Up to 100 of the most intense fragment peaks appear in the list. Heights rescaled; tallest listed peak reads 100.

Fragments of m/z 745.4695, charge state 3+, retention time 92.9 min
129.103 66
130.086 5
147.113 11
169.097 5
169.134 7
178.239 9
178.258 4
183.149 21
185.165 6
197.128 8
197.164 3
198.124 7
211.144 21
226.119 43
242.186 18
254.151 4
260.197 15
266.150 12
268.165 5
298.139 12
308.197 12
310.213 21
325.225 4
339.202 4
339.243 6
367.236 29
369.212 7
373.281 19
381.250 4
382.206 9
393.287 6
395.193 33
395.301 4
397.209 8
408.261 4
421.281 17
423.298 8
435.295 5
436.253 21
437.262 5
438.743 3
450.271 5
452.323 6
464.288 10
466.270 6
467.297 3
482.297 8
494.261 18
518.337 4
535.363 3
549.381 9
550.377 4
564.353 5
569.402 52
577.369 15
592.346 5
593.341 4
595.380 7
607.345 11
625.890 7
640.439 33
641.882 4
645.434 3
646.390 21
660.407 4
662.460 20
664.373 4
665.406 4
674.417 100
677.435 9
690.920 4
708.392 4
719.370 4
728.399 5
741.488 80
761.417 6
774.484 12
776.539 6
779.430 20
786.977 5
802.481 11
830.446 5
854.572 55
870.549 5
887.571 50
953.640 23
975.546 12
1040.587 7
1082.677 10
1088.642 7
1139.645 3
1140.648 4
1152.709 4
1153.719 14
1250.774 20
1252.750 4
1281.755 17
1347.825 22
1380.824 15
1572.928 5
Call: IKPLPLPQPPAEVITAPVLLK
Probability: 99%
Modified residues: none; Molecular formula: C108H184N24O26; Calculated mass: 2233.3814 Da; Precursor mass error: +2.4 ppm; Matched intensity: 79%; Measured neutral mass: 2233.387 Da; Peptide ends: one end was not made by the enzyme; Residues whose order the peaks leave open: I1-K2, P7-Q8, P17-V18
Fragment ions: 674.42 = y13^2, 741.49 = y7, 129.10 = y1-H2O, 854.57 = y8, 569.40 = y5, 887.57 = b8, 226.12 = int PQ, 640.44 = y6, 395.19 = int PPAE, 953.64 = y9, 1347.83 = y13, 436.25 = int PLPQ, 183.15 = int PL-CO, 211.14 = int PL, 646.39 = int PLPLPQ, 310.21 = int PVL, 1250.77 = y12, 662.46 = b6, 373.28 = y3, 494.26 = int PPAEV, 242.19 = b2, 421.28 = int PLPL, 1281.76 = b12, 577.37 = y11^2, 260.20 = y2, 1380.82 = b13, 1153.72 = y11, 298.14 = int PAE, 308.20 = int PLP, 266.15 = int PPA, 607.35 = int PPAEVI, 147.11 = y1, 1082.68 = y10, 549.38 = b5, 423.30 = int PVLL, 197.13 = int PV, 397.21 = int PAEV, 169.13 = int PV-CO, 625.89 = y12^2, 369.21 = int TAPV, 198.12 = int PQ-CO, 339.24 = b3, 452.32 = b4, 1572.93 = y15, 435.30 = b4-NH3, 130.09 = y1-NH3, 268.17 = int APV, 169.10 = int PA, 870.55 = b8-NH3, 786.98 = y15^2, 665.41 = y13-H2O^2, 339.20 = int LPQ, 1152.71 = b11, 381.25 = int APVL, 690.92 = b13^2, 518.34 = int PLPLP, 645.43 = b6-NH3

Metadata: Organism(s): Moorella thermoacetica ATCC 39073. The enzyme used for digestion was trypsin. Instrument: Orbitrap Fusion Lumos; fragmentation: HCD.